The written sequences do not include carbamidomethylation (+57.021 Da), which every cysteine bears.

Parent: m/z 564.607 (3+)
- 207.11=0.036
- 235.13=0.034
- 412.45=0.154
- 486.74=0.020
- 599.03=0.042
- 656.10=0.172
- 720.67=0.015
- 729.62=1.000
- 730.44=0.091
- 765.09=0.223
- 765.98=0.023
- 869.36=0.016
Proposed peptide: YAFNEEDLRPYFK, 0.90
Modifications: none
Molecular formula: C80H110N18O23
Calculated mass: 1690.7991 Da
Cleavages seen: 5 of 12
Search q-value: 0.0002
Organism: Bdellovibrio bacteriovorus
Neutral mass: 1690.799 Da
Peak labels: [(412.45, "y6++"), (599.03, "y9++ +EED"), (656.10, "y10++ +N"), (729.62, "y11++ +F"), (765.09, "y12++ +A"), (235.13, "b2 +YA"), (869.36, "b7"), (207.11, "a2")]

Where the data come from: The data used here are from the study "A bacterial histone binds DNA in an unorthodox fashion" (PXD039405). Sample conditions: organism: Bdellovibrio bacteriovorus; material: cells; extract: sucrose gradient top fraction (soluble cytosolic proteins); method: LTQ Orbitrap Velos, CID, 120 min stepped gradient. Protease: trypsin. Frag. method: CID. Fragment m/z values are accurate only to about 0.5.